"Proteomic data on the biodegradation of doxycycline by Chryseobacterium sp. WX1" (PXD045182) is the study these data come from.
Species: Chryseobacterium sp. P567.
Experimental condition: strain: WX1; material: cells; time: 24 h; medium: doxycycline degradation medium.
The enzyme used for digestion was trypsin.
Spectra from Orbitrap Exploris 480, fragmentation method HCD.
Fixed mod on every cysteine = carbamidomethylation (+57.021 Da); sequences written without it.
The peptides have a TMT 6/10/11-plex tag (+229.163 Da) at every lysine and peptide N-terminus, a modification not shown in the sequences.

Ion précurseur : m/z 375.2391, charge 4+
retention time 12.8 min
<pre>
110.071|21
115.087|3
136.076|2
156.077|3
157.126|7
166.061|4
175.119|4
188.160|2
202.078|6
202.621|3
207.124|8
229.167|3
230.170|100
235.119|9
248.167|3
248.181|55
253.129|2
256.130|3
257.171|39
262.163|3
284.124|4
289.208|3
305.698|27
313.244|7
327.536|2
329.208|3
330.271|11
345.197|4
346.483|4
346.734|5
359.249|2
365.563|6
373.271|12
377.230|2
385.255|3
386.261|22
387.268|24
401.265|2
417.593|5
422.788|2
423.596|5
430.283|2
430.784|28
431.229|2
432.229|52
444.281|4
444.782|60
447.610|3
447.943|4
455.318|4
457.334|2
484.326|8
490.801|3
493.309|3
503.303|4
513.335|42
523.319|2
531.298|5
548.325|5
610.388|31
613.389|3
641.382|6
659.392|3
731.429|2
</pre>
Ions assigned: y2 = 513.335, y2++ = 257.171, y3 = 610.388, y3++ = 305.698, y4++ = 484.326, y6+++ = 385.255, b1 = 345.197, b2 = 432.229, b3 = 531.298, b4++ = 444.782, b5++ = 493.309, y1-NH3 = 359.249, a3 = 503.303, int(PH-CO) = 207.124, int(PH) = 235.119, int(KP) = 455.318, int(VK) = 457.334, immonium H = 110.071, intact tag = 230.170
Matches:
1. DSVKPHK | fairly high, 95%
Modifications: only the fixed ones; Chemical formula: C59[13C]12H119N14[15N]3O17; Error: -0.7 ppm; Explained intensity: 59%; Bonds covered: 5 of 6; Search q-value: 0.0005; Order not shown by the fragments: H6-K7